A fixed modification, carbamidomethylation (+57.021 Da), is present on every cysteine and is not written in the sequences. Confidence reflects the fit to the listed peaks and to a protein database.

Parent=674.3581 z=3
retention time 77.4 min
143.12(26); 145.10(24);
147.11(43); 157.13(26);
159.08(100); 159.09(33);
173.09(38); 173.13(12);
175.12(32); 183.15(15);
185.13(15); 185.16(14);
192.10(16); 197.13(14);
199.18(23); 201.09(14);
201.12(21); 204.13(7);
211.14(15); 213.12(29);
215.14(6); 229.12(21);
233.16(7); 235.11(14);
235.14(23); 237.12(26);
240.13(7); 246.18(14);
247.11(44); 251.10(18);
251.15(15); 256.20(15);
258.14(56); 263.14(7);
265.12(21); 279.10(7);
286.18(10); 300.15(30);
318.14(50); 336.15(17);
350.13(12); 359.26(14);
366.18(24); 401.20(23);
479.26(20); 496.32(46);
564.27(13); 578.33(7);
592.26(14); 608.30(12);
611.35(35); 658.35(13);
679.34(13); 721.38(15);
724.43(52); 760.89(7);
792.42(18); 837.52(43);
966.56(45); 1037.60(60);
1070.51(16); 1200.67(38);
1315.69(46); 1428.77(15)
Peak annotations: 147.11 (y1 +K), 246.18 (y2 +V), 359.26 (y3 +L), 496.32 (y4 +H), 611.35 (y5 +D), 724.43 (y6 +I), 837.52 (y7 +I), 966.56 (y8 +E), 1037.60 (y9 +A), 1200.67 (y10 +Y), 1315.69 (y11 +D), 658.35 (y11++), 1428.77 (y12 +L), 159.08 (b2 +TG), 258.14 (b3 +V), 792.42 (y14-NH3++), 240.13 (b3-H2O), 145.10 (int. TA-CO), 157.13 (int. AL-CO), 173.09 (int. TA), 185.13 (int. AL), 201.09 (int. AE), 201.12 (int. LD-CO), 229.12 (int. LD), 235.11 (int. YA), 235.14 (int. VY-CO), 237.12 (int. YT-CO), 247.11 (int. YT-H2O), 251.10 (int. DY-CO), 251.15 (int. HL), 263.14 (int. VY), 265.12 (int. YT), 279.10 (int. DY), 286.18 (int. TAL), 300.15 (int. ALD), 318.14 (int. YTA-H2O), 336.15 (int. YTA), 350.13 (int. DYA), 366.18 (int. IDH), 401.20 (int. TALD), 479.26 (int. IIDH)
Sequence: TGVYTALDYAEIIDHLVK (confidence 0.99)
Formula: C93H145N21O29; Precursor error: +0.4 ppm; Matched intensity: 76%; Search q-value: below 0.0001

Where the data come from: Sample: Phaeodactylum tricornutum. Conditions of this sample: material: cells. The peptides result from digestion with trypsin. These spectra were measured on Q Exactive Plus.